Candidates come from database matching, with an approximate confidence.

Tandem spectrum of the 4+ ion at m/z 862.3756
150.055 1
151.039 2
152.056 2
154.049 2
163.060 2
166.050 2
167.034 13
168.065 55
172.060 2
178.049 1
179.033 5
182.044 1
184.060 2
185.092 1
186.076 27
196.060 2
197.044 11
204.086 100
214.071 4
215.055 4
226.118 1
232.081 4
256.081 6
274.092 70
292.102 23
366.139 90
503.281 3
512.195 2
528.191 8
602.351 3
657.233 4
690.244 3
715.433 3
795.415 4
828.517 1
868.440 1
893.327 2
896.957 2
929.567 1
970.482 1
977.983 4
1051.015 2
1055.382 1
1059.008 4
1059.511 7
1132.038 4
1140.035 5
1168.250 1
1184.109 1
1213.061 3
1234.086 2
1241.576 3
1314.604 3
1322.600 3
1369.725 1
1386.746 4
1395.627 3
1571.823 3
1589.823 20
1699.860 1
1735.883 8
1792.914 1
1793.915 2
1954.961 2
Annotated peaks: 503.28 = y4, 602.35 = y5, 715.43 = y6, 828.52 = y7, 929.57 = y8, 168.07 = oxonium HexNAc-2H2O, 186.08 = oxonium HexNAc-H2O, 204.09 = oxonium HexNAc, 274.09 = oxonium NeuAc-H2O, 292.10 = oxonium NeuAc, 366.14 = oxonium HexHexNAc, 512.20 = oxonium HexHexNAcFuc, 528.19 = oxonium Hex2HexNAc, 657.23 = oxonium HexHexNAcNeuAc, 795.42 = Y1++, 868.44 = Y1+Fuc++, 896.96 = Y2++, 977.98 = Y3++, 1059.01 = Y4++, 1140.04 = Y5++, 1386.75 = Y0, 1589.82 = Y1, 1735.88 = Y1+Fuc, 1792.91 = Y2, 1954.96 = Y3, 1059.51 = Y4++ iso1, 1793.92 = Y2 iso1
Peptide: EVN[+2059.7349]DTLLVNELK
Conf.: 90%
PTMs: an N-glycan of composition HexNAc4Hex5Fuc1NeuAc1 on N3
Theoretical neutral mass: 3445.4751 Da
Precursor mass error: -0.5 ppm
Intensity explained: 81%
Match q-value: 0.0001
Measured neutral mass: 3445.473 Da

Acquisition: Protease used: trypsin. Fragment ions were generated by HCD.